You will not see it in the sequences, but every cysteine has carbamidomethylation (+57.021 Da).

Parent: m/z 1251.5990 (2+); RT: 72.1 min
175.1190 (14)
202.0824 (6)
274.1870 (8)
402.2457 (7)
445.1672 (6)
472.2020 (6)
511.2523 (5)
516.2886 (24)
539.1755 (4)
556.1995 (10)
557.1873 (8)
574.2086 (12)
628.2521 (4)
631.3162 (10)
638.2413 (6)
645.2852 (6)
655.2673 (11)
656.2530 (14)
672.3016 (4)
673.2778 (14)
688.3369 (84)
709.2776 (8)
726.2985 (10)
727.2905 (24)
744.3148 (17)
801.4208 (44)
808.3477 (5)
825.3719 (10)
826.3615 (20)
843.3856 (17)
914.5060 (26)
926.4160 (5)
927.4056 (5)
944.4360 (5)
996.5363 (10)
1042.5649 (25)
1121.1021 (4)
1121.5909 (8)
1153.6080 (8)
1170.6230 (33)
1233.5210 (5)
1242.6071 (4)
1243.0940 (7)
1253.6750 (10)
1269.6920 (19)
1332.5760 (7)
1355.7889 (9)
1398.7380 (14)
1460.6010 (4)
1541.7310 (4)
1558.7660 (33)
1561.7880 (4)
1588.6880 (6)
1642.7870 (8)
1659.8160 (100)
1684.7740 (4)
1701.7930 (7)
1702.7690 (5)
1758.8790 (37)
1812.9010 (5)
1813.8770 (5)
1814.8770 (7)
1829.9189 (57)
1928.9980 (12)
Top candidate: NSAGN(deam)EVAVTCEVQQLLGDNQVR
How sure: strong, 90%
Modified residues: deamidation on N5
Intensity explained: 85%
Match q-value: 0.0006
Protein match: ATP synthase subunit beta (atpD, P26527)
Position in protein: 43-65
Protein's organism: Synechocystis sp.
Observed mass: 2501.183 Da
Labelled peaks: 175.1190 is y1, 274.1870 is y2, 402.2457 is y3, 516.2886 is y4, 631.3162 is y5, 688.3369 is y6, 801.4208 is y7, 914.5060 is y8, 1042.5649 is y9, 1170.6230 is y10, 1269.6920 is y11, 1398.7380 is y12, 1558.7660 is y13, 1659.8160 is y14, 1758.8790 is y15, 1829.9189 is y16, 1928.9980 is y17, 202.0824 is b2, 445.1672 is b5, 574.2086 is b6, 673.2778 is b7, 744.3148 is b8, 843.3856 is b9, 944.4360 is b10, 1332.5760 is b13, 1588.6880 is b15, 1541.7310 is y13-NH3, 1642.7870 is y14-NH3, 1812.9010 is y16-NH3, 556.1995 is b6-H2O, 557.1873 is b6-NH3, 655.2673 is b7-H2O, 656.2530 is b7-NH3, 726.2985 is b8-H2O, 727.2905 is b8-NH3, 825.3719 is b9-H2O, 826.3615 is b9-NH3, 926.4160 is b10-H2O, 927.4056 is b10-NH3, 645.2852 is a7, 1243.0940 is prec-NH3^2

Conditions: The specimen is from Synechocystis sp. PCC 6803 substr. GT-S. The study aims to model the structure of the cyanobacterial phycobilisome core and its coupling to the photosystems. Isolated phycobilisome core preparations were cross-linked with an isotope-coded cross-linker, and the cross-links were identified by mass spectrometry. The cross-link restraints were combined with homology modeling. The sample: treatment: BS3 chemical cross-linking. The peptides come from proteins digested with trypsin. Note that the instrument was Q Exactive HF.